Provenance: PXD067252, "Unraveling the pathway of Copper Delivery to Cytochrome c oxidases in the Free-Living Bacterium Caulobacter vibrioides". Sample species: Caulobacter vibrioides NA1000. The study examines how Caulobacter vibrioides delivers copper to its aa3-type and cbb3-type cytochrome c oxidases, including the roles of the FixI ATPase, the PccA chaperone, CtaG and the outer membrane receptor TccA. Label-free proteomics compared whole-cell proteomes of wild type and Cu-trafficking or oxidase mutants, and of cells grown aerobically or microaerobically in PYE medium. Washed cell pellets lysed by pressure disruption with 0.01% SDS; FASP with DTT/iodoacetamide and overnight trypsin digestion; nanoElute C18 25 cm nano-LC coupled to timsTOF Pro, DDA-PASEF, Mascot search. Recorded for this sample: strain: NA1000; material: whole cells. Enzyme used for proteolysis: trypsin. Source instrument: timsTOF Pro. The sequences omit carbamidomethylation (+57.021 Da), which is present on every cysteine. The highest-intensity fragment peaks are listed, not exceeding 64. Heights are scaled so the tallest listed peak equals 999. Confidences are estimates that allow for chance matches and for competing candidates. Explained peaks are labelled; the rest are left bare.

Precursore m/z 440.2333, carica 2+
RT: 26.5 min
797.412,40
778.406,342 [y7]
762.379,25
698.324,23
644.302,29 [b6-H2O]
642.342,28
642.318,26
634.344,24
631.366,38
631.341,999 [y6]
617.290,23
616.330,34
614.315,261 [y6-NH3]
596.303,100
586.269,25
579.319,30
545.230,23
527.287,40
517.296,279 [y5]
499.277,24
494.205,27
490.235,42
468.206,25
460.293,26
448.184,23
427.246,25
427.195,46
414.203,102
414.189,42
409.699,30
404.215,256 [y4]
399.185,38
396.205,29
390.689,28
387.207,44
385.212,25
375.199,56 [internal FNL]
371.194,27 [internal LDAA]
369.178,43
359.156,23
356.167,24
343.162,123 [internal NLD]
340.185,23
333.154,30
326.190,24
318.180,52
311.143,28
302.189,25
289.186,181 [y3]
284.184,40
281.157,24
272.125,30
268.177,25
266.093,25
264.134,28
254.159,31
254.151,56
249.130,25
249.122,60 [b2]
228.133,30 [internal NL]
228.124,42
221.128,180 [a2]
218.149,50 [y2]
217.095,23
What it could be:
  TFNLDAAK: 99%
Theoretical neutral mass: 878.4498 Da | Precursor mass error: +2.6 ppm | Explained intensity: 63% | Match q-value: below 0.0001 | Taxon: Caulobacter vibrioides